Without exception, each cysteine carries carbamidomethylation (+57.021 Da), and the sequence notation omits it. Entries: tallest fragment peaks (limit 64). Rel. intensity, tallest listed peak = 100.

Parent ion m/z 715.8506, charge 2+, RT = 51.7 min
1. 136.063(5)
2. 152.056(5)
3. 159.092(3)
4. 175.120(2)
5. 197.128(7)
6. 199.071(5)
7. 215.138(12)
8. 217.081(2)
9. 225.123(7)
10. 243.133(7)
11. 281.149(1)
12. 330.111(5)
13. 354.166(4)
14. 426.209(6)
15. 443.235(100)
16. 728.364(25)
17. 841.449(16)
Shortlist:
* ELESMIGIDPGNR - fairly confident
Precursor mass error: -0.3 ppm | Observed mass: 1429.687 Da | Order taken from the database: E1-L2, E3-M5, G7-D9, P10-N12
Annotated peaks: 175.120 y1 | 199.071 int(ES-18) | 215.138 a2 | 217.081 int(ES) | 225.123 b2-18 | 243.133 b2 | 354.166 b3-18 | 426.209 y4-17 | 443.235 y4 | 728.364 y7 | 841.449 y8

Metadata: The sample was sourced from Homo sapiens. Recorded for this sample: material: cancer cell line. The proteins had been digested by trypsin. The instrument used was Q Exactive Plus.